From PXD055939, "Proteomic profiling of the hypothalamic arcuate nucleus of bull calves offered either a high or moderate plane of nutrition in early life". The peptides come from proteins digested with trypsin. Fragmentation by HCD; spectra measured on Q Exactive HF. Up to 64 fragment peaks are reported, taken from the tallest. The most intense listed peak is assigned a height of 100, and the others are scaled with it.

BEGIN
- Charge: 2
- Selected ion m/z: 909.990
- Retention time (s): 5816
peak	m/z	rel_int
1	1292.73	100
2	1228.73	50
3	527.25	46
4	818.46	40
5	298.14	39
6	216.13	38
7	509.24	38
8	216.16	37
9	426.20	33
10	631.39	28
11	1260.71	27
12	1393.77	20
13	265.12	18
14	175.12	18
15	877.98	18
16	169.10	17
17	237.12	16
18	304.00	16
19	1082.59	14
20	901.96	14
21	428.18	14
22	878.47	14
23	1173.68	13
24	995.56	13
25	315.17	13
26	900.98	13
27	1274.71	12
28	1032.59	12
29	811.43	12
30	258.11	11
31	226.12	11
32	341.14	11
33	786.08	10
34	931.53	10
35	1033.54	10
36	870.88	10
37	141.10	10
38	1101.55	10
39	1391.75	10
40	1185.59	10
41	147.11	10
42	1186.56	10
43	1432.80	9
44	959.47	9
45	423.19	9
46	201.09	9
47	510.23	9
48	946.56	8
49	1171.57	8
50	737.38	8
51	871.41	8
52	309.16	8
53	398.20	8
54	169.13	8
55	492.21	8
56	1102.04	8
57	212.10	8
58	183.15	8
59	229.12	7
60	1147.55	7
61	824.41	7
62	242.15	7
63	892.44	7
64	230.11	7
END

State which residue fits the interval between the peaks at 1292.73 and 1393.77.
The gap amounts to 101.04; the matching residue is threonine (T) at residue mass 101.05.

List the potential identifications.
{"PAEQTPLSALYM[+15.9949]GALIK": "99%"}

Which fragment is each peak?
147.11: y1
811.43: y7
995.56: y9
1082.59: y10
1292.73: y12
1393.77: y13
169.10: b2
298.14: b3
426.20: b4
527.25: b5
737.38: b7
824.41: b8
1228.73: y12-CH4SO
1274.71: y12-H2O
509.24: b5-H2O
510.23: b5-NH3
141.10: a2
398.20: a4
877.98: precursor-CH4SO++
900.98: precursor-H2O++
242.15: int. GAL

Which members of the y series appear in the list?
y1, y7, y9, y10, y12 and y13.

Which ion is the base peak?
mz=1292.73; ion=y12; description=the last 12 residues (PLSALYMGALIK), charge 1+

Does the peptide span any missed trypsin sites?
It has none.